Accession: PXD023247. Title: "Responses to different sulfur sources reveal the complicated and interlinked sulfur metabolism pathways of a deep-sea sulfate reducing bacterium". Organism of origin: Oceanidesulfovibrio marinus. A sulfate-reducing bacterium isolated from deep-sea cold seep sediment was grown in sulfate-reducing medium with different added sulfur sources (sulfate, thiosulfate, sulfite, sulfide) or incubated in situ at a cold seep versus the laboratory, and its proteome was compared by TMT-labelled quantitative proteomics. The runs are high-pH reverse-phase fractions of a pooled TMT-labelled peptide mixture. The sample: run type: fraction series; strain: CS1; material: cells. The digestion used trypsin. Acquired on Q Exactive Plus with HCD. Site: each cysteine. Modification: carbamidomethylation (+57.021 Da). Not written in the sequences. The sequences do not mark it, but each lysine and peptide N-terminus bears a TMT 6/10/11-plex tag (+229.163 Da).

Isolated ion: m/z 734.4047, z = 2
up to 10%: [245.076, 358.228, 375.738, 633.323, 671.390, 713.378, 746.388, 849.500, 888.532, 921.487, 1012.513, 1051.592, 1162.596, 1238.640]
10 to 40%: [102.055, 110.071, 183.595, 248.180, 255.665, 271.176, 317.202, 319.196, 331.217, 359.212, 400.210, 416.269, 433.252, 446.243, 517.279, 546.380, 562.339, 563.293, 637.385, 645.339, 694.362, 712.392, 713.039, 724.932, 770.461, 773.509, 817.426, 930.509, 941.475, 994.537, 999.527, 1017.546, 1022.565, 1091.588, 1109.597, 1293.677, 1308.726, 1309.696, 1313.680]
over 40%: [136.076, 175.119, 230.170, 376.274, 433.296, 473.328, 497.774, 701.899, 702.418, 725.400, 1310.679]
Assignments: 175.119: y1; 1022.565: y9; 1109.597: y10; 359.212: b1; 446.243: b2; 517.279: b3; 645.339: b4; 746.388: b5; 817.426: b6; 930.509: b7; 1017.546: b8; 1293.677: b10; 271.176: y2-NH3; 1091.588: y10-H2O; 999.527: b8-H2O; 1162.596: b9-H2O; 331.217: a1; 725.400: prec-H2O^2+; 102.055: imm. E; 136.076: imm. Y; 230.170: tag ion
Best match: ESAQTALSYIR
Conf.: 99%
Close rivals: none found
Elemental formula: C61[13C]4H107N16[15N]O21 | Theoretical neutral mass: 1466.7932 Da | Mass error: +1.1 ppm | Bond coverage: 9 of 10 | Residues the ladder does not order: Y9-I10
Probable second peptide in the scan: SVYDVQGIK (2+), giving 376.274: y1; 416.269: b2; 546.380: y3; 694.362: b4; 773.509: y5; 888.532: y6; 921.487: b6; 1051.592: y7